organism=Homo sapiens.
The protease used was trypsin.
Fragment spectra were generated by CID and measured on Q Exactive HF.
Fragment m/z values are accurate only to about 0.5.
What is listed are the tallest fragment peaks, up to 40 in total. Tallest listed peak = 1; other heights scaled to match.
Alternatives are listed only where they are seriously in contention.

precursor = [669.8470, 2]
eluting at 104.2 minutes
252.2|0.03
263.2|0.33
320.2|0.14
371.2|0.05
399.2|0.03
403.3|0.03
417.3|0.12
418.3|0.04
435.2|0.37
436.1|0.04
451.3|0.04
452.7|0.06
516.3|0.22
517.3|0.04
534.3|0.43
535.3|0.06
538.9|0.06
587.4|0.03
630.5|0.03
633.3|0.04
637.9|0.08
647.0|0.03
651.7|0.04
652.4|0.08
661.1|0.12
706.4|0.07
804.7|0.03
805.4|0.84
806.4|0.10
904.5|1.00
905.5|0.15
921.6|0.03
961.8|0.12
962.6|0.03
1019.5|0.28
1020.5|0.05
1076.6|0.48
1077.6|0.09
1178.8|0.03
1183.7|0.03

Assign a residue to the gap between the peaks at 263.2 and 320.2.
Here the gap is 57.0, a match for glycine (G) with its residue mass of 57.0.

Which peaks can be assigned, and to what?
y2 = 263.2, y3 = 320.2, y4-H2O = 417.3, y4-H2O isotope = 418.3, y4 = 435.2, y4 isotope = 436.1, y5-H2O = 516.3, y5-H2O isotope = 517.3, y5 = 534.3, y5 isotope = 535.3, y6 = 633.3, prec-H2O++ = 661.1, b4 = 706.4, b5 = 805.4, b5 isotope = 806.4, b6 = 904.5, b6 isotope = 905.5, b7 = 1019.5, b7 isotope = 1020.5, b8 = 1076.6, b8 isotope = 1077.6

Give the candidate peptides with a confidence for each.
[+304.2071]-SENAVVDGPF
Estimated confidence: near certain